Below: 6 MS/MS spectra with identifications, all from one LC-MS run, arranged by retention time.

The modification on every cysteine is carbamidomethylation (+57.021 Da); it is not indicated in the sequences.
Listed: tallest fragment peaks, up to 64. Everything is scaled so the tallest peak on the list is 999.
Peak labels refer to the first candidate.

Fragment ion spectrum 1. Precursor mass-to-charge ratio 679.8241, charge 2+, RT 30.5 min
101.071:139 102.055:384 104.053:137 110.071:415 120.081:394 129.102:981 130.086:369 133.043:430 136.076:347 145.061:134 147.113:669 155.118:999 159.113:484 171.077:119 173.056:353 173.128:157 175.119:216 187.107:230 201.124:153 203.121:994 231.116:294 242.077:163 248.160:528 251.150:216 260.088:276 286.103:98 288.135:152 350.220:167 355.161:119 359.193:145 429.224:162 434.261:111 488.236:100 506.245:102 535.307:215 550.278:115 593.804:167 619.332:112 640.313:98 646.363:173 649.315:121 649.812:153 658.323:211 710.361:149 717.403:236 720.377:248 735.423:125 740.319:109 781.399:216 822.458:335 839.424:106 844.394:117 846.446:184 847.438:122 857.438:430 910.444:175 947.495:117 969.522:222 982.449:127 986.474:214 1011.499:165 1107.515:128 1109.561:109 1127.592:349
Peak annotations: 102.055 is E immonium, 110.071 is H immonium, 129.102 is y1-18, 130.086 is y1-17, 145.061 is a1, 147.113 is y1, 173.056 is b1, 242.077 is b2-18, 248.160 is y2, 260.088 is b2, 355.161 is b3-18, 359.193 is y3-18, 429.224 is y7^2, 488.236 is y4-18, 506.245 is y4, 550.278 is y9^2, 593.804 is y10^2, 619.332 is y5, 720.377 is y6, 740.319 is b6, 839.424 is y7-18, 857.438 is y7, 982.449 is b8, 986.474 is y8
Possible sequences:
- [Carbamyl]-ESLEHTLEETK [confident, 99%]
PTMs: carbamylation on the N-terminus; Monoisotopic mass: 1357.6361 Da

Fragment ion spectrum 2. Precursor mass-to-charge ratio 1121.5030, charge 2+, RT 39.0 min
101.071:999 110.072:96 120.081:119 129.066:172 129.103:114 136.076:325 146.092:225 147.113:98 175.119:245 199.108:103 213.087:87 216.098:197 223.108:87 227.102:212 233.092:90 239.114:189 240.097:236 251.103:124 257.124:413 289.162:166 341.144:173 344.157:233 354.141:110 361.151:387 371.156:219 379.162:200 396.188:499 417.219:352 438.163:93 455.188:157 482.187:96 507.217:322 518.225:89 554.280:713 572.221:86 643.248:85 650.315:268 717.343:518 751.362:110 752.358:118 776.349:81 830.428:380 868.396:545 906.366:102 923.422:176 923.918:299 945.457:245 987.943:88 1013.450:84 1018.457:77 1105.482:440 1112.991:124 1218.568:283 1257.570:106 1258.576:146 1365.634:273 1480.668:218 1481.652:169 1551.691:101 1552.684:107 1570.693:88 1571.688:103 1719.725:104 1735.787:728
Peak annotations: 101.071 is Q immonium, 110.072 is H immonium, 120.081 is F immonium, 136.076 is Y immonium, 175.119 is y1, 216.098 is int SQ, 223.108 is a2, 233.092 is b2-18, 251.103 is b2, 257.124 is int QQ, 289.162 is y2, 344.157 is int SQQ, 361.151 is b3-18, 371.156 is int PSAD, 379.162 is b3, 417.219 is y3, 507.217 is b4, 518.225 is int PSADF, 554.280 is y4, 717.343 is y5, 776.349 is y12^2, 830.428 is y6, 868.396 is y14^2, 923.422 is y15-18^2, 923.918 is y15-17^2, 945.457 is y7, 987.943 is y16-17^2, 1105.482 is y8, 1112.991 is p-17^2, 1218.568 is y9, 1365.634 is y10, 1480.668 is y11, 1551.691 is y12, 1552.684 is y12 M+1, 1735.787 is y14
Possible sequences:
- YSQQPSADFLCDIYHQNR [confident, 99%]
PTMs: only the fixed ones; Monoisotopic mass: 2240.9909 Da

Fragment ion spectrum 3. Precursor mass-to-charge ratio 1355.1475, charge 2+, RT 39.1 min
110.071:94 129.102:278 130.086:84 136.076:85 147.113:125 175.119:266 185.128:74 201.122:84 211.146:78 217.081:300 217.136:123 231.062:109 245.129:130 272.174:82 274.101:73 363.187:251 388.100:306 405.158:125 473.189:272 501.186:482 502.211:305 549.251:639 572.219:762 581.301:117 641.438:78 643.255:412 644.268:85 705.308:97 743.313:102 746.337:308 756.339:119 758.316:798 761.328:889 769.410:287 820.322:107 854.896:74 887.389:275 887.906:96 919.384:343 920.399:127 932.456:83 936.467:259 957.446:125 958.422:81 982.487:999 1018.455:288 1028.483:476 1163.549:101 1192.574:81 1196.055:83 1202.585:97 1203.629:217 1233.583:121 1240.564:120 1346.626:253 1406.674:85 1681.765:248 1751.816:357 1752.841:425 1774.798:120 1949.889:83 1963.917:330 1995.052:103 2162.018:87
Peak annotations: 129.102 is y1-18, 130.086 is y1-17, 147.113 is y1, 217.136 is a2, 245.129 is b2, 274.101 is int SEG, 363.187 is y3, 549.251 is y5, 743.313 is y7-18, 746.337 is b7, 761.328 is y7, 957.446 is y9, 958.422 is b9, 982.487 is y18^2, 1028.483 is y10, 1240.564 is y12, 1346.626 is p-17^2, 1752.841 is b16
Possible sequences:
- MISEGLDPDLLERPDAPVPDGESEK [probable, 90%]
PTMs: none; Monoisotopic mass: 2708.2851 Da

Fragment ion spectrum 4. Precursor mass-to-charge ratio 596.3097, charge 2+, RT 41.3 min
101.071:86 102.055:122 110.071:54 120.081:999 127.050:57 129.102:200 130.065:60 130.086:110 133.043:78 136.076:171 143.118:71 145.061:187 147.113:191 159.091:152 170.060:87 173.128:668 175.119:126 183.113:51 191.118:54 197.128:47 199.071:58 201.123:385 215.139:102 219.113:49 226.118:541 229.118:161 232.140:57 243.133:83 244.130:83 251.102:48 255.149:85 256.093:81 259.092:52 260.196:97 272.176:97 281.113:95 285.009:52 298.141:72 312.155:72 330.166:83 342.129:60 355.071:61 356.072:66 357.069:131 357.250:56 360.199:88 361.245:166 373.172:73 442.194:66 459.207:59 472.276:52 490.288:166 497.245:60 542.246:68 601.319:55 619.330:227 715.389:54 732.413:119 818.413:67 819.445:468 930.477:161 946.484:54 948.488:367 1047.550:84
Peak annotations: 102.055 is E immonium, 129.102 is y1-18, 130.086 is y1-17, 145.061 is b1, 147.113 is y1, 226.118 is b2-18, 244.130 is b2, 260.196 is y2, 312.155 is int ESL-18, 330.166 is int ESL, 361.245 is y3, 373.172 is b3, 442.194 is b4-18, 459.207 is int ESLE, 472.276 is y4-18, 490.288 is y4, 601.319 is y5-18, 619.330 is y5, 715.389 is y6-17, 732.413 is y6, 819.445 is y7, 930.477 is y8-18, 948.488 is y8, 1047.550 is y9
Possible sequences:
- [Carbamyl]-TVESLEETLK [confident, 99%]
PTMs: carbamylation on the N-terminus; Monoisotopic mass: 1190.6030 Da

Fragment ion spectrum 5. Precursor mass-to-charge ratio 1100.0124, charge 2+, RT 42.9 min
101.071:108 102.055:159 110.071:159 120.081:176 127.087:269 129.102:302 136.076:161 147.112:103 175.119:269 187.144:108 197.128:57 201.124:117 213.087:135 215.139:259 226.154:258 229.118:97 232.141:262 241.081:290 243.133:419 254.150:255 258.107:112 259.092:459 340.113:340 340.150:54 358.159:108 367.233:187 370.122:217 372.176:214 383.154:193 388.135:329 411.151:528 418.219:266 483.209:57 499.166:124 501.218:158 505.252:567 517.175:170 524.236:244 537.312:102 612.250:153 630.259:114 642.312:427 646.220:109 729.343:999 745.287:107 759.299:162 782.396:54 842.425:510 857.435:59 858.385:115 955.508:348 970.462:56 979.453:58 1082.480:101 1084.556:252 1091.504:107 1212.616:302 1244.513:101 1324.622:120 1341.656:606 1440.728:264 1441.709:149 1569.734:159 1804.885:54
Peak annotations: 101.071 is Q immonium, 102.055 is E immonium, 110.071 is H immonium, 175.119 is y1, 201.124 is int LS, 215.139 is a2, 229.118 is int EV, 232.141 is y2, 241.081 is int EE-18, 243.133 is b2, 258.107 is int EQ, 259.092 is int EE, 340.150 is int EEV-18, 358.159 is int EEV, 370.122 is int EEE-18, 372.176 is b3, 388.135 is int EEE, 418.219 is y3, 483.209 is b4-18, 501.218 is b4, 505.252 is y4, 517.175 is int EEEE, 612.250 is b5-18, 630.259 is b5, 642.312 is y5, 729.343 is y6, 759.299 is b6, 842.425 is y7, 858.385 is b7, 955.508 is y8, 1084.556 is y9, 1091.504 is p-17^2, 1212.616 is y10, 1244.513 is b10, 1324.622 is y11-17, 1341.656 is y11, 1440.728 is y12
Possible sequences:
- IEEEEEVEQELLSHSWGR [confident, 99%]
PTMs: none; Monoisotopic mass: 2198.0128 Da

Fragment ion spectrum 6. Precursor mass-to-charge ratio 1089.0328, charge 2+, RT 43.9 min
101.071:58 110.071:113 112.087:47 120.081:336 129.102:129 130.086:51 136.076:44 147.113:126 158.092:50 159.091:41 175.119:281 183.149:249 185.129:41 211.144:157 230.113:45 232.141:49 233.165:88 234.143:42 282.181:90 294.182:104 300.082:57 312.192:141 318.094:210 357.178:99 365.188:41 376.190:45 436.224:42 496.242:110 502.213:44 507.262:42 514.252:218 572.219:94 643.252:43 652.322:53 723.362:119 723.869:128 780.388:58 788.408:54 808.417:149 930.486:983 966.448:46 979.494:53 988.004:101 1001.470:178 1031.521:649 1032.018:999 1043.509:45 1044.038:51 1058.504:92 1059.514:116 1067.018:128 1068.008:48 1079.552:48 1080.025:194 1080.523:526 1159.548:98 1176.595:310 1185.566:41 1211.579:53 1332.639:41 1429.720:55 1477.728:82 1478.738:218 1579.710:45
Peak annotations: 101.071 is Q immonium, 112.087 is R-17 immonium, 120.081 is F immonium, 158.092 is y1-17, 159.091 is W immonium, 175.119 is y1, 183.149 is int PL-28, 185.129 is int LA, 211.144 is int PL, 230.113 is int TQ, 232.141 is y2, 300.082 is b3-18, 318.094 is b3, 502.213 is b5, 652.322 is y5, 723.869 is y11^2, 780.388 is y6, 930.486 is y15^2, 966.448 is y7, 979.494 is y16-17^2, 988.004 is y16^2, 1001.470 is b9, 1031.521 is y17^2, 1032.018 is y17^2 M+1, 1079.552 is y8, 1080.025 is p-18^2, 1080.523 is p-17^2, 1176.595 is y9, 1211.579 is b11, 1429.720 is y11-17
Possible sequences:
- DSDLATQNRPLWQCFLGR [confident, 99%]
PTMs: only the fixed ones; Monoisotopic mass: 2176.0484 Da

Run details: Sampled organism(s): Homo sapiens. Sample conditions: run type: fraction series; strain: HCCLM3; material: cells; health: hepatocellular carcinoma; method: Q Exactive, data-dependent LC-MS/MS. The method of fragmentation was HCD.